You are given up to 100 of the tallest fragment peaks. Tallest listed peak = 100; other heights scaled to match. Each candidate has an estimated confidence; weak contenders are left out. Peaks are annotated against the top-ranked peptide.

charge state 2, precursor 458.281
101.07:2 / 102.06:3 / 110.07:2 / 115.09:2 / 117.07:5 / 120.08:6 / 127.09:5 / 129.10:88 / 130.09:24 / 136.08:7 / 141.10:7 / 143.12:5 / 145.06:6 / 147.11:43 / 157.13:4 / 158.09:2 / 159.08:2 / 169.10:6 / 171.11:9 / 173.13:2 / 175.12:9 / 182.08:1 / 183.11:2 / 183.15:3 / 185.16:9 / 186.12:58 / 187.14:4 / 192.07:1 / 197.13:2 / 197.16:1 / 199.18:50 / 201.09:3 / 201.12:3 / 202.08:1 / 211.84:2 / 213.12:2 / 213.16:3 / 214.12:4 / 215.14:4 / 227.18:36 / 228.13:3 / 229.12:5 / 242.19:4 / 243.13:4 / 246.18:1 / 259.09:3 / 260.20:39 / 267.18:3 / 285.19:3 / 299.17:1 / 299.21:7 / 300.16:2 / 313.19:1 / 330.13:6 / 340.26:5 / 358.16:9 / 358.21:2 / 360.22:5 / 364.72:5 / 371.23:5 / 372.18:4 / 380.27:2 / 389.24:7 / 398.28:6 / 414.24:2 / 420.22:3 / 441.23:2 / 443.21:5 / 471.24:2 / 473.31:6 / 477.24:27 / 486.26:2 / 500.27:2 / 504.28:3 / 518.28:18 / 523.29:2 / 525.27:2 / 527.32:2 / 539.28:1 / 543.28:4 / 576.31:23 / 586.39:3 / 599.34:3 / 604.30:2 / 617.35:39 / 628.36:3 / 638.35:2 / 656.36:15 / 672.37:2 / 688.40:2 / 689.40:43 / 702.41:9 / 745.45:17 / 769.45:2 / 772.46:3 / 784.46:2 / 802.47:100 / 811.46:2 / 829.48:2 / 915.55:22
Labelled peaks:
102.06,immonium E
129.10,y1-H2O
130.09,y1-NH3
143.12,a2
147.11,y1
171.11,b2
242.19,y2-H2O
260.20,y2
285.19,int(GKV)
299.21,b3
358.16,int(VEE)
364.72,y6-NH3++
371.23,y3-H2O
372.18,int(EEL)
380.27,b4-H2O
389.24,y3
398.28,b4
414.24,int(GKVE)
471.24,int(VEEL)
486.26,int(KVEE)
500.27,y4-H2O
518.28,y4
527.32,b5
599.34,y5-H2O
617.35,y5
638.35,b6-H2O
656.36,b6
745.45,y6
769.45,b7
784.46,y7-H2O
802.47,y7
915.55,precursor
Peptide: IGKVEELK
Assignment confidence: confident, 99%
Intensity explained: 53%; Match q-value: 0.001; Source protein: Serine--tRNA ligase (serS, P37464); Measured neutral mass: 914.547 Da; Cleavage: one end was not made by the enzyme; Residues whose order the peaks leave open: none

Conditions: The specimen is from Bacillus subtilis subsp. subtilis str. 168. Recorded for this sample: strain: 168. Proteins were digested with trypsin. Instrument | Q Exactive.